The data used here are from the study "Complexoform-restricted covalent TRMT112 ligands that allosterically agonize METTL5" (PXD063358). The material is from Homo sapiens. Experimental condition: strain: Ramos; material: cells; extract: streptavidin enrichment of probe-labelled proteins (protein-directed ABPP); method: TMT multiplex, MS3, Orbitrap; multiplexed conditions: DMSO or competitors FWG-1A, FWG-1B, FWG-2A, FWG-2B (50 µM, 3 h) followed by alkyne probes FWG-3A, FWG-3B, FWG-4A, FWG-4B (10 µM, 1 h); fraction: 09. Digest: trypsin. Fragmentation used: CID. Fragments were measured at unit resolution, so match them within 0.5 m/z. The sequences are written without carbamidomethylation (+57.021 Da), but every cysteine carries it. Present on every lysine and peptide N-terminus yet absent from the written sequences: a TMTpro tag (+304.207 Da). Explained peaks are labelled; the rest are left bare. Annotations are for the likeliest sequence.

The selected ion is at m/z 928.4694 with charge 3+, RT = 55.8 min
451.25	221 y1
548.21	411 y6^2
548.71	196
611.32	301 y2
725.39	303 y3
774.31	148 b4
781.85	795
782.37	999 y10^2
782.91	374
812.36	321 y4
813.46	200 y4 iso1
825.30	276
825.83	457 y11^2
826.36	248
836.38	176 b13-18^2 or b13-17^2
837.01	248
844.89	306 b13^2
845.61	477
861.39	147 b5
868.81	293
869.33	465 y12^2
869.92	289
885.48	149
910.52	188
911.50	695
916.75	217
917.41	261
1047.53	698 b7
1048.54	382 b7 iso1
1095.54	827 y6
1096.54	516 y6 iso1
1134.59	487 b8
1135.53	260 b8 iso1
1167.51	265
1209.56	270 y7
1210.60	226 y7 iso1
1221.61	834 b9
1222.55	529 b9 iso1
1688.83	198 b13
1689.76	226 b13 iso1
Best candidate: QLNNSSVSSPQQNPWSNCK
P(correct): 99%
Competing matches: nothing close
Modified residues: only the fixed ones
Formula: C105[13C]14H189N31[15N]4O39S
Calculated monoisotopic mass: 2782.3954 Da
Intensity explained: 67%
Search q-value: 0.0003
Precursor neutral mass: 2782.386 Da